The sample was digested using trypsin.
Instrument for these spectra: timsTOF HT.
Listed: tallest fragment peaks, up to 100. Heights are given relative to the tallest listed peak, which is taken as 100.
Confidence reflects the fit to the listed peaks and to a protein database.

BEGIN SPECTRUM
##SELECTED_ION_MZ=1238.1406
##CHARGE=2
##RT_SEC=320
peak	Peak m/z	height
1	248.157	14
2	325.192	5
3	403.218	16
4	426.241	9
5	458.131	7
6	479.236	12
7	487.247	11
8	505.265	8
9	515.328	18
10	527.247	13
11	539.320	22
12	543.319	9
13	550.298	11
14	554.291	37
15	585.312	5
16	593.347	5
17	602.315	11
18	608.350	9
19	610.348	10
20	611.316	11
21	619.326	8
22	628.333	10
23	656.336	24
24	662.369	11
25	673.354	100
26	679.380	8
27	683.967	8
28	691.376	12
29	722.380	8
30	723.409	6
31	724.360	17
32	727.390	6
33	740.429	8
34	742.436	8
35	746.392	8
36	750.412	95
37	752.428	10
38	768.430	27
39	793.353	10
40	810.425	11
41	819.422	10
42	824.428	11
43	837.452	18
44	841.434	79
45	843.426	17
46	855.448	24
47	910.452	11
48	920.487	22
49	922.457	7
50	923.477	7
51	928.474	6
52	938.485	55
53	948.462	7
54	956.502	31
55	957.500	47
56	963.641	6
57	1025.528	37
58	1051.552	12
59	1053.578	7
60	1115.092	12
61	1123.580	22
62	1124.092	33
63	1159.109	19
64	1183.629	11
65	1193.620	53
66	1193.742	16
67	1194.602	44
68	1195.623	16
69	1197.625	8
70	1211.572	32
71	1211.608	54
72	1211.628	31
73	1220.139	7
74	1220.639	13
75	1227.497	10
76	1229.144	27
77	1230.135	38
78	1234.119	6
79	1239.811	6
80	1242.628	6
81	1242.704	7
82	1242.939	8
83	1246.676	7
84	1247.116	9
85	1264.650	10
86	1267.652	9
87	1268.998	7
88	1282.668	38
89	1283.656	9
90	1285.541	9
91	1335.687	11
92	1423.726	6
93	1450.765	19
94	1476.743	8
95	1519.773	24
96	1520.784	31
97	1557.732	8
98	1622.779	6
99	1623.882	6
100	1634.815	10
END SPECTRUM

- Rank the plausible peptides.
  - ASAPQVTLSTPSAAPAPSPAPAQETK (0.99)

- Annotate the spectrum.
  y6 (673.354); b8-H2O (750.412); y8 (841.434); b10-H2O (938.485); y12 (1193.620); b13-NH3 (1194.602); b14 (1282.668); y10 (1025.528); b6 (554.291); y23 2+ iso1 (1124.092); b10 (956.502); b13 (1211.628); y16 iso1 (1520.784); b8 (768.430); prec-H2O 2+ (1229.144); b9 (855.448); y6-NH3 (656.336); y16 (1519.773); y23 2+ (1123.580); int(PQVTL) (539.320); b16 (1450.765); y24 2+ (1159.109); b9-H2O (837.452); int(TLST) (403.218); y2 (248.157); int(PAQET) (527.247); y23-NH3 2+ (1115.092); y8-NH3 (824.428); a13 (1183.629); y9-H2O (910.452); y14 (1335.687); y4-H2O (487.247); y13 (1264.650); b18 (1634.815); y4 (505.265); a8 (740.429); b11 (1053.578); y9 (928.474)

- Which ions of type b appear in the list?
  b6, b8, b9, b10, b11, b13, b14, b16 and b18.

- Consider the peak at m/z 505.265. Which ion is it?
  That's y4 at m/z 505.265, in other words the last 4 residues (QETK), charge 1+.

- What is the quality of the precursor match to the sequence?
  Theory gives m/z 1238.1399; the error is then +0.6 ppm.